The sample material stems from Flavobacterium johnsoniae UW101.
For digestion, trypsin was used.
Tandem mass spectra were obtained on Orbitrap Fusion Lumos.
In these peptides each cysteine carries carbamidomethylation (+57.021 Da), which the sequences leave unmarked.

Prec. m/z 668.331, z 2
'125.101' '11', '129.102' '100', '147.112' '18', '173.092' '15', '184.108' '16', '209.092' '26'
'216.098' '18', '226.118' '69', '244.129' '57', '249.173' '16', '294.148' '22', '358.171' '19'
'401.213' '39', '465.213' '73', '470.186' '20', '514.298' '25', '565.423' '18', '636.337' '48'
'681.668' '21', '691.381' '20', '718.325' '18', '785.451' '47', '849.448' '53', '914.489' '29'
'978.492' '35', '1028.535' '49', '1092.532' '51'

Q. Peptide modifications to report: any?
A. Yes, the peptide carries oxidation on M11.

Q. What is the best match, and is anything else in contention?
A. DKNEGTLIGNM(ox)K (prob. 99%)

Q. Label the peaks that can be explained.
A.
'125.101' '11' n/a, '129.102' '100' y1-H2O, '147.112' '18' y1, '173.092' '15' n/a, '184.108' '16' n/a, '209.092' '26' n/a
'216.098' '18' n/a, '226.118' '69' b2-H2O, '244.129' '57' b2, '249.173' '16' n/a, '294.148' '22' y2, '358.171' '19' b3
'401.213' '39' y4-CH4SO, '465.213' '73' y4, '470.186' '20' b4-NH3, '514.298' '25' y5-CH4SO, '565.423' '18' n/a, '636.337' '48' n/a
'681.668' '21' n/a, '691.381' '20' y6, '718.325' '18' n/a, '785.451' '47' y8-CH4SO, '849.448' '53' y8, '914.489' '29' y9-CH4SO
'978.492' '35' y9, '1028.535' '49' y10-CH4SO, '1092.532' '51' y10

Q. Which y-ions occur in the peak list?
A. y1, y2, y4, y6, y8, y9 and y10.